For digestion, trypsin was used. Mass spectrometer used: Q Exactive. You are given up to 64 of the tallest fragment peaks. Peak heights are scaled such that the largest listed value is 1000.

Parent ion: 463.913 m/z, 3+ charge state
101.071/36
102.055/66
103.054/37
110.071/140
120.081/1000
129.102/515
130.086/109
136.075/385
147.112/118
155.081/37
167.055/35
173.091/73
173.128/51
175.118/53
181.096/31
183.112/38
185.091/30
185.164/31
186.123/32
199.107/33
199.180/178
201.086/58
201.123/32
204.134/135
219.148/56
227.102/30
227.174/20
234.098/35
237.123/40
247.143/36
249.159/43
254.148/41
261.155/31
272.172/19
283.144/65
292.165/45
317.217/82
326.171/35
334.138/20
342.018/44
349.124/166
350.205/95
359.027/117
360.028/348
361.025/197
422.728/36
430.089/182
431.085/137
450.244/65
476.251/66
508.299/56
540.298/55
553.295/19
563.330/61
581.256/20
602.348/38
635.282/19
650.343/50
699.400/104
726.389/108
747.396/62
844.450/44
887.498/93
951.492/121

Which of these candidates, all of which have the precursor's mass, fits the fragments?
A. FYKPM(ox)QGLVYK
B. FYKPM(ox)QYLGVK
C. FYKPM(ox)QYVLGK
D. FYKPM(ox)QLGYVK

Option C, FYKPM(ox)QYVLGK.

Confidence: high
Identified fragments: immonium Q 101.07 | immonium F 120.08 | y1-18 129.10 | y1-17 130.09 | immonium Y 136.08 | y1 147.11 | y2-18 186.12 | y2 204.13 | a2 283.14 | y3 317.22 | y8^2 476.25 | y9-64^2 508.30 | y9^2 540.30 | PM(ox)QYV internal 635.28 | y8-64 887.50 | y8 951.49